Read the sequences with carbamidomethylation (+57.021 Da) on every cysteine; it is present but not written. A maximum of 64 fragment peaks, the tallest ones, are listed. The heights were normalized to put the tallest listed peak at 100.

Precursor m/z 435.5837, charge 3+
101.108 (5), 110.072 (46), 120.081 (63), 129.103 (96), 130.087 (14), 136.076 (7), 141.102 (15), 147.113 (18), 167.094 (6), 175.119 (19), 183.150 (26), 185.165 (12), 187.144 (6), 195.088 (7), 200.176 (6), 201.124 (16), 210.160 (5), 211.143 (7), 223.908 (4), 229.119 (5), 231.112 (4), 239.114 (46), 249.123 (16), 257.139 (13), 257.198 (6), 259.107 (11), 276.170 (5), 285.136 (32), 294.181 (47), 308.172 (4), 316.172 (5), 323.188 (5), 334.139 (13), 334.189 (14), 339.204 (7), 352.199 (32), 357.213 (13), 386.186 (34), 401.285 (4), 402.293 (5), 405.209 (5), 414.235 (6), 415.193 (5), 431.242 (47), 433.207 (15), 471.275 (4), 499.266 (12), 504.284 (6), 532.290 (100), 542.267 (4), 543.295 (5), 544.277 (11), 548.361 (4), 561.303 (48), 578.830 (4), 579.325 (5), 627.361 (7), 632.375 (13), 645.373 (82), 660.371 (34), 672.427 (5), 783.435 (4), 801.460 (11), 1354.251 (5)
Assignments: 532.290 is y4 | 129.103 is y1-18 | 645.373 is y5 | 120.081 is imm. F | 561.303 is b5 | 431.242 is y3 | 294.181 is y2 | 110.072 is imm. H | 239.114 is int. TH | 660.371 is b6 | 285.136 is int. HF | 352.199 is int. LTH | 147.113 is y1 | 201.124 is int. VE-28 | 433.207 is int. VEFG | 334.189 is int. LTH-18 | 130.087 is y1-17 | 632.375 is a6 | 357.213 is b3 | 257.139 is int. HF-28 | 334.139 is int. EFG | 499.266 is int. LTHF | 544.277 is b5-17 | 801.460 is y7 | 627.361 is y5-18 | 339.204 is b3-18 | 211.143 is b2-17 | 504.284 is b4 | 200.176 is a2 | 229.119 is int. VE | 543.295 is b5-18 | 210.160 is b2-18 | 101.108 is a1 | 276.170 is y2-18 | 323.188 is y5^2+
Plausible peptides:
  KVEFGVLTHFK (99%)
Chemical formula: C63H97N15O15
Error: +0.3 ppm
Intensity explained: 79%
Bonds covered: 8 of 10
Measured neutral mass: 1303.729 Da
Stretches of unproven order: K1-E3

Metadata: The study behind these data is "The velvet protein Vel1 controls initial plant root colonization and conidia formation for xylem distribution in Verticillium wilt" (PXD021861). In terms of species, the sample is from Verticillium dahliae JR2. Experimental condition: strain: JR2; material: mycelium; medium: potato dextrose medium; time: 72 h growth; extract: GFP-Trap affinity pull-down. The digesting enzyme was trypsin. The experiment used Q Exactive HF as its mass spectrometer. Peaks come from MaxQuant's processed lists, in which most multiply charged fragments are given as 1+.